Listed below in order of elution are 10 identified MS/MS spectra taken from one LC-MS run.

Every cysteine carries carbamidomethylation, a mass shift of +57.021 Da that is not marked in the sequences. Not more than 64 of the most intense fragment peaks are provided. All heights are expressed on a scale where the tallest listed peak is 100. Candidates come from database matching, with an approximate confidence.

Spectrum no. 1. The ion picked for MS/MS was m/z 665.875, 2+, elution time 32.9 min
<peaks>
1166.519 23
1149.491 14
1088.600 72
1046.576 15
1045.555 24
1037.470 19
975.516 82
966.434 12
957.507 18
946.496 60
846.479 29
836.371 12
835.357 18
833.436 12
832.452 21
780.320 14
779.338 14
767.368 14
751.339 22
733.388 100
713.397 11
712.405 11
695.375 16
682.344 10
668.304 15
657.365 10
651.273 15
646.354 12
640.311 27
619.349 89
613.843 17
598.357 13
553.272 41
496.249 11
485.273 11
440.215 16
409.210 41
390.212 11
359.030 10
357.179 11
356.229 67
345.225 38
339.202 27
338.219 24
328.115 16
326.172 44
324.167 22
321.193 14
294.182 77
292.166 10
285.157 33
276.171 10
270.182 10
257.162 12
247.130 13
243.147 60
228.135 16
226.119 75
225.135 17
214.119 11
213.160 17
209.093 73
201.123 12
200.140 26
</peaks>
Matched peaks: 733.388 y6 | 619.349 y5 | 975.516 y8 | 294.182 y2 | 226.119 b2-NH3 | 1088.600 y9 | 356.229 b3 | 243.147 b2 | 326.172 internal PID | 409.210 y3 | 846.479 y7 | 339.202 b3-NH3 | 200.140 internal IN-CO | 338.219 b3-H2O | 957.507 y8-H2O | 225.135 b2-H2O | 228.135 internal IN | 440.215 internal NPID | 695.375 b6-NH3 | 598.357 b5 | 485.273 b4 | 357.179 internal EIN | 712.405 b6 | 657.365 precursor-NH3++ | 276.171 y2-H2O
Peptide call: NKIEINPIDFK (near certain)

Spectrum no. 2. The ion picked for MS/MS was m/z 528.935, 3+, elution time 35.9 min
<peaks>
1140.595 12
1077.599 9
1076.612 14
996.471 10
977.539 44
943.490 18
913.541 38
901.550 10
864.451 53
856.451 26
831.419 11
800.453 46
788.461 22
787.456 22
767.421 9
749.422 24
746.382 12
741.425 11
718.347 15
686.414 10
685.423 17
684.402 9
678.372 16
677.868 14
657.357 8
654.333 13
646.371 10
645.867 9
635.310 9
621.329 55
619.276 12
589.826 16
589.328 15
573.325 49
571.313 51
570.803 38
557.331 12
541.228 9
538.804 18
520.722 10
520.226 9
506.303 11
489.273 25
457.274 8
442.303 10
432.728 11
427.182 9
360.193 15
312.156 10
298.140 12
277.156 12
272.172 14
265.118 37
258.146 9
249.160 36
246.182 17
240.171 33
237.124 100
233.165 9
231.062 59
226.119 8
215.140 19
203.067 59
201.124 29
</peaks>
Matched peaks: 231.062 b2 | 203.067 a2 | 621.329 y5 | 864.451 y7 | 800.453 y7-CH4SO | 977.539 y8 | 570.803 y9++ | 913.541 y8-CH4SO | 489.273 y8++ | 749.422 y6 | 538.804 y9-CH4SO++ | 246.182 y2 | 685.423 y6-CH4SO | 678.372 y11++ isotope | 360.193 internal M(ox)LV | 677.868 y11++ | 557.331 y5-CH4SO | 1140.595 y9 | 506.303 y4 | 432.728 y7++ | 646.371 y11-CH4SO++ isotope | 442.303 y4-CH4SO | 645.867 y11-CH4SO++ | 427.182 b4-H2O | 457.274 y8-CH4SO++
Peptide call: DDLTYLDKDM(ox)LVK (near certain)

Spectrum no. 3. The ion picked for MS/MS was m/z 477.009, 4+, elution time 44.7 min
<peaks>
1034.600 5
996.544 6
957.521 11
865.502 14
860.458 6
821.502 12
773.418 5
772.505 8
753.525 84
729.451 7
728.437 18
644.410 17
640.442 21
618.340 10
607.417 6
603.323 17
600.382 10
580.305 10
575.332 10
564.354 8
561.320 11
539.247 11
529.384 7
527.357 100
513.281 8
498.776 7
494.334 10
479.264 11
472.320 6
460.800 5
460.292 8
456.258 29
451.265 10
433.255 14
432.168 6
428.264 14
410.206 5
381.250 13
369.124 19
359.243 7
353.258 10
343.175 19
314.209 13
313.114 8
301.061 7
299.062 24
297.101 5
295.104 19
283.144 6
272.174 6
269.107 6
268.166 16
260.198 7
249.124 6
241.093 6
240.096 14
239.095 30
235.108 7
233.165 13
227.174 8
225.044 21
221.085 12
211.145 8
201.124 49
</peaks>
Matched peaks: 644.410 y5 | 561.320 y9++ | 539.247 b5-H2O | 618.340 y10++ | 460.292 y7++ | 772.505 y6 | 529.384 y4 | 1034.600 y8 | 410.206 b4-H2O
Peptide call: QLGEEINSDFKDILKR (very likely)

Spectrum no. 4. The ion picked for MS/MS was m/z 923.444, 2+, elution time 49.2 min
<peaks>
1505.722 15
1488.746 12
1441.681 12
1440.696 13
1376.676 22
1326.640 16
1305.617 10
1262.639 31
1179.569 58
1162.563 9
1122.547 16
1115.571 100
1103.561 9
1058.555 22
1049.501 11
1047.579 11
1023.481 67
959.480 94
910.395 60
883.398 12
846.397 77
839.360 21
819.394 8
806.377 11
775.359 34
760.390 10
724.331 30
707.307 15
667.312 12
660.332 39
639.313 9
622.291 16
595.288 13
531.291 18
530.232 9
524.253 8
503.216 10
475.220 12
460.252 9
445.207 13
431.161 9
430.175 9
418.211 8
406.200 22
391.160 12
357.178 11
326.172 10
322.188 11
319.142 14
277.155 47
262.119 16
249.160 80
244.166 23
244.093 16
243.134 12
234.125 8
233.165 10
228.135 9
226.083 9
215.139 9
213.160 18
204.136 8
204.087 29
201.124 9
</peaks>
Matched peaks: 1115.571 y11-CH4SO | 959.480 y9-CH4SO | 249.160 a2 | 846.397 y8-CH4SO | 1023.481 y9 | 910.395 y8 | 1179.569 y11 | 277.155 b2 | 660.332 y6-CH4SO | 775.359 y7-CH4SO | 1262.639 y12-CH4SO | 724.331 b6 | 406.200 b3 | 1376.676 y13-CH4SO | 1058.555 y10-CH4SO | 839.360 y7 | 531.291 y5-CH4SO | 1122.547 b10 | 1326.640 y12 | 707.307 b6-NH3 | 1505.722 y14-CH4SO | 319.142 internal NFG | 595.288 y5 | 1440.696 y13 | 391.160 internal ENF | 667.312 b5 | 357.178 internal LEN | 806.377 b7-NH3 | 503.216 b4-NH3 | 1305.617 b12-NH3 | 639.313 a5 | 460.252 y4-CH4SO | 524.253 y4 | 418.211 internal NFGV
Peptide call: YLENFGVIADEATTM(ox)R (near certain)

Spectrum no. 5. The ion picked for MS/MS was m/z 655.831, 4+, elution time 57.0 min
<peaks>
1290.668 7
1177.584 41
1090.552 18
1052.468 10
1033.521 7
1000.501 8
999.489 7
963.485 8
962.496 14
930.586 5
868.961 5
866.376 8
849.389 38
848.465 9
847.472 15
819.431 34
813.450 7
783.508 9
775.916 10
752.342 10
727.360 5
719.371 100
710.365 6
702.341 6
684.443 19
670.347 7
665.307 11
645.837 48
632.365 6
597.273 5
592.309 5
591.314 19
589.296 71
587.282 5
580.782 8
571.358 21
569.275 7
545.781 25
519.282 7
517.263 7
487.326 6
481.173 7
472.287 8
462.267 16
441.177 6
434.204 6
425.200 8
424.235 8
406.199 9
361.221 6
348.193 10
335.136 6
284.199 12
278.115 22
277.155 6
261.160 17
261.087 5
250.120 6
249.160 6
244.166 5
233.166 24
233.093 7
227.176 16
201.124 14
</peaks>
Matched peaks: 719.371 y6 | 589.296 y11++ | 645.837 y12++ | 1177.584 y11 | 819.431 y15++ | 545.781 y10++ | 233.166 internal IF-CO | 278.115 b2 | 591.314 y5 | 1090.552 y10 | 261.160 internal IF | 462.267 y4 | 847.472 y7 | 201.124 internal TV | 962.496 y8 | 348.193 internal SIF | 775.916 y14++ | 1052.468 b10-H2O | 580.782 y11-NH3++ | 424.235 y7++ | 866.376 b8-H2O | 569.275 a5 | 1290.668 y12 | 1033.521 y9 | 481.173 b4-NH3 | 517.263 y9++ | 710.365 y13-H2O++ | 702.341 y6-NH3 | 361.221 y3 | 441.177 b3 | 335.136 internal NYG | 250.120 a2 | 434.204 internal NYGV | 868.961 y16++ | 597.273 b5 | 261.087 b2-NH3
Peptide call: YNYGVEGTVSIFLSGADKQETSVR (near certain)

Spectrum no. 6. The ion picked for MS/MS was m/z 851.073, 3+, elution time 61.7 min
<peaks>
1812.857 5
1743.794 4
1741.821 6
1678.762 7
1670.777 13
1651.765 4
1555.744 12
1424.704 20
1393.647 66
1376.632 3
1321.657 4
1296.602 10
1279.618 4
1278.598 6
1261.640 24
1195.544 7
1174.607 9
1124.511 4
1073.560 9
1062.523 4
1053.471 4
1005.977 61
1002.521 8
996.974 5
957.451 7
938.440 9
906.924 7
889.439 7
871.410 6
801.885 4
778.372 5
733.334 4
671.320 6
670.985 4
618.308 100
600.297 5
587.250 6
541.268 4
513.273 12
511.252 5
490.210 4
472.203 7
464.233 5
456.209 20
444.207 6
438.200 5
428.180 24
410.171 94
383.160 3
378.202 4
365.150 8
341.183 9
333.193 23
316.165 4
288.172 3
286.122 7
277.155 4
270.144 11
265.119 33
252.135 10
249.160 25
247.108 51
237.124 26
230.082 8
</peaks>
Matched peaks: 618.308 y5 | 410.171 b3-H2O | 1005.977 y18++ | 247.108 b2-H2O | 265.119 b2 | 237.124 a2 | 249.160 internal YI-CO | 428.180 b3 | 1261.640 y11 | 333.193 y2 | 456.209 internal PTAAD | 1424.704 y12 | 1670.777 y14 | 1555.744 y13 | 513.273 a4 | 270.144 internal PTA | 252.135 internal PTA-H2O | 1174.607 y10 | 1073.560 y9 | 341.183 internal PTAA | 1002.521 y8 | 889.439 y7 | 957.451 y17++ | 286.122 internal PGM | 472.203 internal PGMW | 906.924 y16++ | 1741.821 y15 | 871.410 y15++ | 587.250 internal PTAADM | 996.974 y18-H2O++ | 778.372 y13++ | 464.233 y3 | 1812.857 y16 | 1062.523 y19++ | 277.155 internal YI | 378.202 internal TYI | 541.268 b4 | 733.334 y6 | 316.165 y2-NH3
Peptide call: YTYIPTAADMYSTALRDPGMWK (near certain)

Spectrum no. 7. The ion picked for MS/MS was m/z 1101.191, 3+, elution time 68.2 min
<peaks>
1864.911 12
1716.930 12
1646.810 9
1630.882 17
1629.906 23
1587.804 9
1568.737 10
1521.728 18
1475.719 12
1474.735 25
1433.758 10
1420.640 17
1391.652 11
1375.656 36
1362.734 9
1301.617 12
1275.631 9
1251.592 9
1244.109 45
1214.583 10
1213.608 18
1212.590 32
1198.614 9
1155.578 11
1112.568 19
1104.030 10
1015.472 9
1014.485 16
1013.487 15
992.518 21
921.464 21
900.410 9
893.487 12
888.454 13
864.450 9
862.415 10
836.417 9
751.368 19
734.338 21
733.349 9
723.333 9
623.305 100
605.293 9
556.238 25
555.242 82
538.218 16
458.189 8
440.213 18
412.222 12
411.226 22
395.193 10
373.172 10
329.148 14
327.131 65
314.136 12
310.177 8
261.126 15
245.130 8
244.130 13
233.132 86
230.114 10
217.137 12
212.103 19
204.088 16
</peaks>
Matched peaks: 623.305 y5 | 233.132 a2 | 555.242 internal PNDLD | 327.131 internal PND | 1244.109 y22++ | 1375.656 y12 | 1212.590 y11 | 1474.735 y13 | 411.226 y3 | 992.518 y9 | 921.464 y8 | 734.338 y6-NH3 | 212.103 internal PN | 751.368 y6 | 440.213 internal LPND | 1014.485 y27+++ | 261.126 b2 | 314.136 internal PDT | 1301.617 y23++ | 1155.578 y10 | 1568.737 y28-H2O++ | 733.349 y6-H2O | 1587.804 y14 | 864.450 y7 | 605.293 y5-H2O | 458.189 internal NDLD | 310.177 y2
Peptide call: M(ox)LPNDLDPALSFCSHLVYGYAGIQPDTYK (near certain)

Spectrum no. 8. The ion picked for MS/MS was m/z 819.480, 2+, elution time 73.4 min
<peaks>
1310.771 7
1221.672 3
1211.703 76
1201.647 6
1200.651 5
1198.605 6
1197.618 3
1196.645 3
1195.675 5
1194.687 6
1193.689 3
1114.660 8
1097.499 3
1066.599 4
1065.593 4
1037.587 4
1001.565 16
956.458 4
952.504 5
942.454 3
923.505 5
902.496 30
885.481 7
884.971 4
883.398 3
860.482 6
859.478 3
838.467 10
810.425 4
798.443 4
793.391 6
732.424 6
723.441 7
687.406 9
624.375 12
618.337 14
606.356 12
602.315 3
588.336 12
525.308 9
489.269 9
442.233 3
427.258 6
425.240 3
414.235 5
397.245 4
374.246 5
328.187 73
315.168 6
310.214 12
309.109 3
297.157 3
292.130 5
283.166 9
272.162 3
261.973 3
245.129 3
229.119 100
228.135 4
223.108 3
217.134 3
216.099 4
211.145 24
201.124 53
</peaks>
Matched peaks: 229.119 b2 | 1211.703 y11 | 328.187 b3 | 201.124 a2 | 902.496 y8 | 211.145 internal PL | 1001.565 y9 | 588.336 y5 | 624.375 internal PLVSQV | 606.356 y11++ | 310.214 internal VPL | 489.269 y4 | 525.308 internal PLVSQ | 687.406 y6 | 1114.660 y10 | 1310.771 y12 | 315.168 internal VSQ | 427.258 b4 | 1194.687 y11-NH3 | 414.235 internal VSQV | 216.099 internal SQ | 397.245 internal PLVS | 228.135 internal QV | 798.443 y7-NH3 | 1193.689 y11-H2O | 297.157 internal VSQ-H2O | 442.233 internal QVVD
Peptide call: DLVVPLVSQVVDNLK (near certain)

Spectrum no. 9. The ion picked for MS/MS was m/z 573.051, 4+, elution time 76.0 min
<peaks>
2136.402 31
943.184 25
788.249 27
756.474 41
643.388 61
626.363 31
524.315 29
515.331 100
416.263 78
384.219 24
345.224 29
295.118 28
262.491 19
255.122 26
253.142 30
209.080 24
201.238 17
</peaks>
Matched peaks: 515.331 y5 | 416.263 y4 | 643.388 y6 | 756.474 y7 | 626.363 y6-NH3 | 345.224 y3
Peptide call: DAWAYDPFKGPWVLQVAGLR (very likely)

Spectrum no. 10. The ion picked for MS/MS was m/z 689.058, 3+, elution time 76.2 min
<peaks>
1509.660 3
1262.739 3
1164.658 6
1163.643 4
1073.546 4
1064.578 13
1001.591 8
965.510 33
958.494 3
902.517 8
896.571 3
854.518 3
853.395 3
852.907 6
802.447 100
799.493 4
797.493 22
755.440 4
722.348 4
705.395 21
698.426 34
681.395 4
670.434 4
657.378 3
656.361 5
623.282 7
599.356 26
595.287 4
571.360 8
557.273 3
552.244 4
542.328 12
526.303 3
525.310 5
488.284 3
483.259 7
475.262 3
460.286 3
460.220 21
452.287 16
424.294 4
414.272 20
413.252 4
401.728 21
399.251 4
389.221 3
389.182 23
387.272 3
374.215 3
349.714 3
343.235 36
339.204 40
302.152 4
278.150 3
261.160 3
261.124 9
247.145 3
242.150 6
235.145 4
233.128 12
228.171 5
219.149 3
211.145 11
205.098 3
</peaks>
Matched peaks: 802.447 y7 | 339.204 internal PLQ | 343.235 y3 | 698.426 internal PLQLFV | 965.510 y8 | 599.356 internal PLQLF | 389.182 internal PYQ | 401.728 y7++ | 460.220 internal PYQA | 705.395 y6 | 414.272 y4 | 452.287 internal PLQL | 1064.578 y9 | 542.328 y5 | 233.128 internal YP-CO | 211.145 internal PL | 261.124 internal YP | 1001.591 b9 | 902.517 b8 | 483.259 y8++ | 242.150 internal LQ | 228.171 y2-H2O | 525.310 y5-NH3 | 302.152 b3 | 1163.643 y10 | 552.244 internal YPYQ | 247.145 internal FV | 261.160 internal LF | 557.273 internal PYQAP | 219.149 internal FV-CO | 205.098 b2 | 488.284 internal QLFV | 389.221 internal QLF
Peptide call: GFPLQLFVVVYPYQAPVK (near certain)

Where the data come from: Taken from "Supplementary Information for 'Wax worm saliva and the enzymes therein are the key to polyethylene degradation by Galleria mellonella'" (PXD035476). organism=Galleria mellonella. Recorded for this sample: material: saliva; time: larva; medium: beeswax. Digestion: trypsin. MS used: Q Exactive HF.